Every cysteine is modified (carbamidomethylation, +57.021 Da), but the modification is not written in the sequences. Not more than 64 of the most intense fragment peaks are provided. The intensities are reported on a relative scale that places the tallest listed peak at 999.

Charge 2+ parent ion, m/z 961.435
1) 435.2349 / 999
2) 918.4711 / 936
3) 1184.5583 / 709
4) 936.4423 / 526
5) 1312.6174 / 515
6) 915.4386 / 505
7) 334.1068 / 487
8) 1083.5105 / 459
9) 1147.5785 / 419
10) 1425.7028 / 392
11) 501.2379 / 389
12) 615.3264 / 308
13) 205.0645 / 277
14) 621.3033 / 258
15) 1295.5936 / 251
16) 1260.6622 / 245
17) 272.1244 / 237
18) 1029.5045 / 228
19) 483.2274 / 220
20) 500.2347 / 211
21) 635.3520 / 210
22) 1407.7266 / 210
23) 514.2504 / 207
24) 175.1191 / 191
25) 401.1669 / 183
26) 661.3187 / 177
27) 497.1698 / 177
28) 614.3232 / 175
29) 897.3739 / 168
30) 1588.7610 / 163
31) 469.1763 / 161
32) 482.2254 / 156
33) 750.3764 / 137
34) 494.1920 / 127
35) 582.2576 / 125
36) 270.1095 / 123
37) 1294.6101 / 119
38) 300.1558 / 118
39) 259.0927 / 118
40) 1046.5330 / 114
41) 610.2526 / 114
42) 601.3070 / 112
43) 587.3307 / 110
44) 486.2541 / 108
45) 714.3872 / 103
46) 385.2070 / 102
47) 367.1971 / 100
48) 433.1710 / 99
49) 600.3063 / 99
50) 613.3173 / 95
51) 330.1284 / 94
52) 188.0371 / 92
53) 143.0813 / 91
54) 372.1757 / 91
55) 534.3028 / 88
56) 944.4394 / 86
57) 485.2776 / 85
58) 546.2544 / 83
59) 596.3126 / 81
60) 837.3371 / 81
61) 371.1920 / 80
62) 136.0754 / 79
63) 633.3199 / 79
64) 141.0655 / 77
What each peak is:
175.12 y1
435.23 y3
534.30 y4
635.35 y5
750.38 y6
936.44 y8
1083.51 y9
1184.56 y10
1312.62 y11
1425.70 y12
1588.76 y13
205.06 b2
334.11 b3
497.17 b4
610.25 b5
1294.61 y11-H2O
1295.59 y11-NH3
141.07 b2-CH4SO
270.11 b3-CH4SO
433.17 b4-CH4SO
546.25 b5-CH4SO
469.18 a4
582.26 a5
136.08 Imm-Y
First choice: GM(+15.99)EYLQTFGEDTVPYR (very strong, 99%)
Mods: oxidation on M2 | Chemical formula: C85H124N20O29S | Theoretical neutral mass: 1920.8564 Da | Matched intensity: 47% | Bonds covered: 12 of 15 | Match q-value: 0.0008 | Order not fixed by the main ion series: G1-M2, G9-E10, P14-Y15

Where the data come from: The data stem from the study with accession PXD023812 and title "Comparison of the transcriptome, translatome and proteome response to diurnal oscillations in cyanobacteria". Origin (species): Synechocystis sp. PCC 6803 substr. GT-I. The sample: strain: PCC 6803 substrain GT-I; material: cells; medium: BG-11; setting: turbidostat photobioreactor, artificial day-night light regime, 7% CO2. Digestion was done with trypsin. The mass spectrometer used was Q Exactive HF, with HCD as the fragmentation method.